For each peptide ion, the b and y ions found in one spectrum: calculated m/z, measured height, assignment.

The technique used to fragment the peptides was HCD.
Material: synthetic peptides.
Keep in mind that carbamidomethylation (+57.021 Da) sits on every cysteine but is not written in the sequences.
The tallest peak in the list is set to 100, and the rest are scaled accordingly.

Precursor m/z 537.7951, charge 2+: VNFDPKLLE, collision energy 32
148.060	34	y1+
214.119	35	b2+
261.145	12	y2+
502.324	6	y4+
599.376	100	y5+
714.403	23	y6+
814.446	9	b7+
861.472	17	y7+
975.515	13	y8+

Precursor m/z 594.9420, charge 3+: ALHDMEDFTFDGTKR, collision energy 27
175.119	23	y1+
185.128	11	b2+
231.145	19	y4++
288.659	15	y5++
322.187	27	b3+
362.193	47	y6++
406.666	11	b7++
412.717	27	y7++
437.214	10	b4+
461.283	52	y4+
480.200	11	b8++
486.251	19	y8++
530.724	15	b9++
543.764	10	y9++
568.255	8	b5+
576.310	100	y5+
608.286	8	y10++
673.806	13	y11++
697.297	13	b6+
723.378	87	y6+
731.319	63	y12++
799.849	47	y13++
812.324	52	b7+
824.426	39	y7+
856.391	3	y14++
959.393	32	b8+
971.495	5	y8+
1060.440	15	b9+

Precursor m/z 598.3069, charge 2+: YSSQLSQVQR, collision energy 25
175.119	17	y1+
251.103	30	b2+
303.178	19	y2+
338.135	2	b3+
402.246	15	y3+
429.743	5	y7++
466.193	13	b4+
473.259	23	y8++
516.775	7	y9++
530.305	17	y4+
579.277	18	b5+
617.337	100	y5+
666.309	3	b6+
730.421	63	y6+
794.368	2	b7+
858.479	16	y7+
893.436	4	b8+
945.511	42	y8+
1021.495	3	b9+
1032.543	15	y9+

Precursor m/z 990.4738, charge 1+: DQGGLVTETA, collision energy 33
191.103	12	y2+
244.093	57	b2+
301.114	17	b3+
358.136	62	b4+
421.193	6	y4+
471.220	100	b5+
570.288	30	b6+
671.336	11	b7+
800.378	6	b8+
901.426	5	b9+

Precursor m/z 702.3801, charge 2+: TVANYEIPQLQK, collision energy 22
147.113	8	y1+
201.123	39	b2+
272.160	14	b3+
275.171	8	y2+
386.203	12	b4+
388.255	6	y3+
509.782	4	y8++
516.314	2	y4+
549.267	14	b5+
566.803	4	y9++
602.322	22	y10++
613.367	100	y5+
651.856	1	y11++
678.309	8	b6+
726.451	22	y6+
791.393	12	b7+
855.493	31	y7+
1016.505	1	b9+
1018.557	16	y8+
1129.589	2	b10+
1132.600	13	y9+
1203.637	28	y10+
1257.647	2	b11+

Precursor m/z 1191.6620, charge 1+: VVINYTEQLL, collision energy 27
132.102	5	y1+
199.144	18	b2+
312.228	10	b3+
373.245	15	y3+
426.271	38	b4+
589.334	58	b5+
690.382	29	b6+
819.425	43	b7+
880.441	8	y7+
947.483	100	b8+
1060.567	71	b9+

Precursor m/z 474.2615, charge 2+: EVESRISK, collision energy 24
147.113	48	y1+
229.118	18	b2+
234.145	19	y2+
295.685	8	y5++
358.161	6	b3+
360.206	13	y6++
409.740	35	y7++
503.330	4	y4+
590.362	37	y5+
601.294	5	b5+
714.378	6	b6+
719.405	100	y6+
801.410	29	b7+

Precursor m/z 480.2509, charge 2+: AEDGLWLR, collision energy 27
175.119	7	y1+
201.087	38	b2+
288.203	9	y2+
316.114	6	b3+
373.135	2	b4+
474.282	31	y3+
486.219	1	b5+
587.366	7	y4+
644.388	30	y5+
759.415	100	y6+
888.457	6	y7+